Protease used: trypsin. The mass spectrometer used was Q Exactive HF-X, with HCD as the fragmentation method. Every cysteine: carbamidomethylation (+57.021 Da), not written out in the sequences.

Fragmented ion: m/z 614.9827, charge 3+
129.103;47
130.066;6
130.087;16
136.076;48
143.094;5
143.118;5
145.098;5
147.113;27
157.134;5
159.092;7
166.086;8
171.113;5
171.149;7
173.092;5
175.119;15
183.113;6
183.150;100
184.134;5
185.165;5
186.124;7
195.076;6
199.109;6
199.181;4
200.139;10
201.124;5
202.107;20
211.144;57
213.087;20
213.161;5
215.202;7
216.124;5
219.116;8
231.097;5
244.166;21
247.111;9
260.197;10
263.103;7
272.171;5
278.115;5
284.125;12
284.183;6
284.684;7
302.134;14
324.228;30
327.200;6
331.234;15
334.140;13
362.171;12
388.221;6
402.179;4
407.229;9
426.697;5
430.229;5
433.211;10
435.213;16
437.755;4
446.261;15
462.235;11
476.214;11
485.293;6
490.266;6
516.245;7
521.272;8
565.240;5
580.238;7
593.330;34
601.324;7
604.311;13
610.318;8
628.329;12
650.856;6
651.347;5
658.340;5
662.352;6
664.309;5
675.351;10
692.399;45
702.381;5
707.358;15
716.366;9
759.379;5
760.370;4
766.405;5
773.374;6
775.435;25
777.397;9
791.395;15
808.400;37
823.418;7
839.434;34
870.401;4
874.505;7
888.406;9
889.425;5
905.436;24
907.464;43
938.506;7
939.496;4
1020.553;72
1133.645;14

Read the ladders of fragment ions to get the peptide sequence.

Precursor m/z = 614.9827, charge = 3+, neutral mass = 1841.926 Da.

y ladder from the C-terminus, baseline water + proton = 19.018:
y1 147.113: +128.095 = K
y2 260.197: +113.084 = L/I
y3 331.234: +71.037 = A
y4 446.261: +115.027 = D
y5 593.330: +147.069 = F
y6 692.399: +99.069 = V
y7 839.434: +147.035 = M(+15.99)
y8 938.506: +99.072 = V
Intact peptide (MH+) less the final y ion: 904.43 = a stretch that the mass alone does not identify

Here is the b series, read from the N-terminus and starting from a proton (1.007):
b2 231.097: +230.090 = possibly E + T, or M + V
b3 302.134: +71.037 = A
b4 430.229: +128.095 = K
b6 628.329: +198.100 = possibly P + T
b7 791.395: +163.066 = Y
b8 905.436: +114.041 = N

These steps get as far as {230.090}AK{198.100}YNVM[Oxidation]VFDALK, leaving the gaps open. L is written for L/I.

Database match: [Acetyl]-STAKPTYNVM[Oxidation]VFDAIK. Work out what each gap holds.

- [Acetyl]-ST: calculated 230.090, observed 230.090
- PT: calculated 198.100, observed 198.100
Calculated mass 1841.923 Da; observed 1841.926 Da.

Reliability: almost certain
Peak labels:
m/z 129.103: y1-H2O+
m/z 130.087: y1-NH3+
m/z 136.076: imm(Y)
m/z 147.113: y1+
m/z 213.087: b2-H2O+
m/z 231.097: b2+
m/z 260.197: y2+
m/z 284.125: b3-H2O+
m/z 302.134: b3+
m/z 327.200: internal KPT
m/z 331.234: y3+
m/z 334.140: internal FDA
m/z 362.171: internal PTY
m/z 430.229: b4+
m/z 433.211: internal VFDA
m/z 446.261: y4+
m/z 476.214: internal PTYN
m/z 490.266: internal KPTY
m/z 593.330: y5+
m/z 610.318: b6-H2O+
m/z 628.329: b6+
m/z 692.399: y6+
m/z 707.358: y12++
m/z 775.435: y7-CH4SO+
m/z 791.395: b7+
m/z 839.434: y7+
m/z 874.505: y8-CH4SO+
m/z 888.406: b8-NH3+
m/z 905.436: b8+
m/z 938.506: y8+